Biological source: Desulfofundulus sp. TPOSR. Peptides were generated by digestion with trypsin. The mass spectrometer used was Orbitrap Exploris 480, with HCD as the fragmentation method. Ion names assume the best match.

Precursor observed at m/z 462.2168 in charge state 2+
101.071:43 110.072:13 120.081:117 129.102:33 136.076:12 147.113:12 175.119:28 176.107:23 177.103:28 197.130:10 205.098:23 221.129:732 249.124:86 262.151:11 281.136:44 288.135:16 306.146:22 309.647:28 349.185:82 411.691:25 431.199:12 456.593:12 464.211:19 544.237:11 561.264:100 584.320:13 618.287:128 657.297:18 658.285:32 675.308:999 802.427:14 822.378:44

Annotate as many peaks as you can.
  120.081 immonium F
  175.119 y(1)
  177.103 int FG-CO
  205.098 int FG
  221.129 a(2)
  249.124 b(2)
  262.151 y(2)
  281.136 y(5) 2+
  288.135 b(3)-H2O
  306.146 b(3)
  309.647 y(6) 2+
  349.185 y(3)
  411.691 y(8) 2+
  464.211 y(4)
  544.237 y(5)-NH3
  561.264 y(5)
  618.287 y(6)
  657.297 y(7)-H2O
  658.285 y(7)-NH3
  675.308 y(7)
  822.378 y(8)

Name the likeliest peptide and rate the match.
TFGGPDSSR, almost certain

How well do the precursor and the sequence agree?
We calculate m/z 462.2145, so the error is +5.0 ppm.

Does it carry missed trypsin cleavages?
Missed sites: 0.